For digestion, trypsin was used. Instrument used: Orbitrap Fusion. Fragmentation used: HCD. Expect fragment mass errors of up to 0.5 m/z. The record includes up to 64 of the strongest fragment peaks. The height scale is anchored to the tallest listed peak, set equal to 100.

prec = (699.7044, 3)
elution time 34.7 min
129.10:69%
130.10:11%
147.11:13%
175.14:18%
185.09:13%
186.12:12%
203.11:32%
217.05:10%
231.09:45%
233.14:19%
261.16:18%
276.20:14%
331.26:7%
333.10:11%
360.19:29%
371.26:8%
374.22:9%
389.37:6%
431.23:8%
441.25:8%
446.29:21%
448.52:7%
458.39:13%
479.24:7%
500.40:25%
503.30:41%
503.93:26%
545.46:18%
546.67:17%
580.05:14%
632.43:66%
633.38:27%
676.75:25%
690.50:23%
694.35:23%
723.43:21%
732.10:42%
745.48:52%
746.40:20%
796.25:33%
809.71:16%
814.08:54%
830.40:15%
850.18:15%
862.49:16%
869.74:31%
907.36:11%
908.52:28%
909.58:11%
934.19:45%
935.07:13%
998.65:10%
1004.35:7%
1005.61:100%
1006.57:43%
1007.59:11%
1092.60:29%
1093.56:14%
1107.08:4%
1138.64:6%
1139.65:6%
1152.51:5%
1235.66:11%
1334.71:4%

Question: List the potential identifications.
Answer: {"TEEFKQSGGKPYLSVITGR": 0.99}

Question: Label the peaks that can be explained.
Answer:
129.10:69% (unassigned)
130.10:11% (unassigned)
147.11:13% (unassigned)
175.14:18% (y1)
185.09:13% (unassigned)
186.12:12% (unassigned)
203.11:32% (a2)
217.05:10% (unassigned)
231.09:45% (b2)
233.14:19% (unassigned)
261.16:18% (unassigned)
276.20:14% (unassigned)
331.26:7% (unassigned)
333.10:11% (y3)
360.19:29% (b3)
371.26:8% (unassigned)
374.22:9% (unassigned)
389.37:6% (unassigned)
431.23:8% (unassigned)
441.25:8% (unassigned)
446.29:21% (y4)
448.52:7% (unassigned)
458.39:13% (unassigned)
479.24:7% (a4)
500.40:25% (unassigned)
503.30:41% (y9++)
503.93:26% (unassigned)
545.46:18% (y5)
546.67:17% (unassigned)
580.05:14% (y16+++)
632.43:66% (y6)
633.38:27% (y6 13C)
676.75:25% (b12++)
690.50:23% (unassigned)
694.35:23% (unassigned)
723.43:21% (unassigned)
732.10:42% (y14++)
745.48:52% (y7)
746.40:20% (unassigned)
796.25:33% (y15++)
809.71:16% (unassigned)
814.08:54% (unassigned)
830.40:15% (unassigned)
850.18:15% (unassigned)
862.49:16% (unassigned)
869.74:31% (y16++)
907.36:11% (b8)
908.52:28% (y8)
909.58:11% (y8 13C)
934.19:45% (y17++)
935.07:13% (unassigned)
998.65:10% (y18++)
1004.35:7% (unassigned)
1005.61:100% (y9)
1006.57:43% (y9 13C)
1007.59:11% (unassigned)
1092.60:29% (b10)
1093.56:14% (b10 13C)
1107.08:4% (unassigned)
1138.64:6% (unassigned)
1139.65:6% (unassigned)
1152.51:5% (unassigned)
1235.66:11% (unassigned)
1334.71:4% (unassigned)

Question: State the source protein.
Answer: NEDD4-binding protein 2-like 2 (N4bp2, F8VQG7), residues 1621 to 1639.